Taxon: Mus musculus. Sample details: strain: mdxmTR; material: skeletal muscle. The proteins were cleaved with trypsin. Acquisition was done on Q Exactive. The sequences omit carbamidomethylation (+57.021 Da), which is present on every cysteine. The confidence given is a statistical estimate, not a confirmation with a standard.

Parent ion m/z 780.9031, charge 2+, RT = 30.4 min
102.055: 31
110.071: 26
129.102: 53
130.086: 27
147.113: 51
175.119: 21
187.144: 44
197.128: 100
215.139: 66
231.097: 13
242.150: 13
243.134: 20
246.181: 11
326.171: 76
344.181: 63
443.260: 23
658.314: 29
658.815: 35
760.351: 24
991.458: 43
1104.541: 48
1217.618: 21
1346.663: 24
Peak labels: y1 +K at 147.113 | y2 +V at 246.181 | y8 at 991.458 | y9 +I at 1104.541 | y10 +I at 1217.618 | y11 +E at 1346.663 | b2 +LT at 215.139 | b3 +E at 344.181 | b11^2 at 658.314 | y1-H2O at 129.102 | y1-NH3 at 130.086 | b2-H2O at 197.128 | b3-H2O at 326.171 | a2 at 187.144 | TE internal at 231.097 | EI internal at 243.134 | imm(E) at 102.055 | imm(H) at 110.071 | b11^2 iso1 at 658.815
Rank 1: LTEIINTQHENVK + a sodium ion in place of a proton (+21.982 Da) (site open) - good, 90%